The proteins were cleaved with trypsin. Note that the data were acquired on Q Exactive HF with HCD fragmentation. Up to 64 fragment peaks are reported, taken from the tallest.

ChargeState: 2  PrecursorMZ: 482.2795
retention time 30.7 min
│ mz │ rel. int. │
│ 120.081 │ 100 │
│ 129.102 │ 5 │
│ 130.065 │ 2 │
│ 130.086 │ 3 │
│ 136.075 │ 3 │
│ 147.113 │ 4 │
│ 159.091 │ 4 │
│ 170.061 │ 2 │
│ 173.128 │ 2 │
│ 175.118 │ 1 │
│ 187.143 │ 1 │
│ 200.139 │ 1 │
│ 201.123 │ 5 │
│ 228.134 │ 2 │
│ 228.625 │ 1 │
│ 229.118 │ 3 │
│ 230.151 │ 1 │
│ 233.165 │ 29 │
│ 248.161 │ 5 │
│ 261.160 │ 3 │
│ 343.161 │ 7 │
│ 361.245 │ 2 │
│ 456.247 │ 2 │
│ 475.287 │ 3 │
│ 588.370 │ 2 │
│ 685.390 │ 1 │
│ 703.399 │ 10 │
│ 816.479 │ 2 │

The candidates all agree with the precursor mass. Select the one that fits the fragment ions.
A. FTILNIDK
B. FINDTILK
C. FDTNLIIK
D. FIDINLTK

(D)
b and y ions that find a matching peak: 3 for A, 4 for B, 2 for C and 8 for D.

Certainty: 99%
Ions assigned: 120.081 [immonium F] | 129.102 [y1-H2O] | 130.086 [y1-NH3] | 147.113 [y1] | 200.139 [internal IN-CO] | 201.123 [internal ID-CO] | 228.134 [internal IN] | 229.118 [internal ID] | 230.151 [y2-H2O] | 233.165 [a2] | 248.161 [y2] | 261.160 [b2] | 343.161 [internal DIN] | 361.245 [y3] | 456.247 [internal IDIN] | 475.287 [y4] | 588.370 [y5] | 685.390 [y6-H2O] | 703.399 [y6] | 816.479 [y7]